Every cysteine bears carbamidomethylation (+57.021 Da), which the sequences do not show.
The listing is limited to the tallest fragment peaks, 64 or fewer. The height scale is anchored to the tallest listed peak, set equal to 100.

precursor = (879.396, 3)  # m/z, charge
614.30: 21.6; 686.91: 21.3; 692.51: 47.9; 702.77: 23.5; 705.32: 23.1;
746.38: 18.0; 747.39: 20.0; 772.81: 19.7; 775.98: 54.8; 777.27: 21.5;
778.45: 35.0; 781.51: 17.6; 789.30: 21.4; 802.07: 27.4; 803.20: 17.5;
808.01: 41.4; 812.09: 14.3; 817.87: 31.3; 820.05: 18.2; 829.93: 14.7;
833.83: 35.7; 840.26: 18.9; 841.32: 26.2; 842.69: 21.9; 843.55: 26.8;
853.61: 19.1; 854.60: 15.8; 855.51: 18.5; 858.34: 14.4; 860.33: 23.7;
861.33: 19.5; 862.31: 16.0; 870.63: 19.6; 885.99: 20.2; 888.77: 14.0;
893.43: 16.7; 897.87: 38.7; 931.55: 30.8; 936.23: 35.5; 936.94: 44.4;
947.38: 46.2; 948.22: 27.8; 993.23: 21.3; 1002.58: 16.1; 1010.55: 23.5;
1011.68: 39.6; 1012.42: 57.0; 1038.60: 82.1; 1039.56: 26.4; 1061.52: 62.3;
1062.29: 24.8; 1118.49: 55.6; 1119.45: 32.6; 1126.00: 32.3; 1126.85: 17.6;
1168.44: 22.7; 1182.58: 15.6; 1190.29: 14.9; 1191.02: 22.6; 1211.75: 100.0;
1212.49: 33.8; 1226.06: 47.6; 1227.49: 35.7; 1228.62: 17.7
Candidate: ALAEEVEVQDGPN(+0.98)DDGEMFMRPGK via the M+1 peak [low] or ALAEEVEVQ(+0.98)DGPNDDGEMFMRPGK via the M+1 peak [very low]
Observed mass: 2635.166 Da (M+1 peak)
Identified fragments, taking the likeliest candidate: 833.83 [y15++]; 897.87 [y16++]; 947.38 [y17++]; 1012.42 [y18++]; 1061.52 [y19++]; 1126.00 [y20++]; 1226.06 [y22++]; 817.87 [y22+++]; 841.32 [b8+]

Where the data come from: Digestion: trypsin. Fragmentation technique: CID. MS2 resolution: low (0.5 m/z tolerance).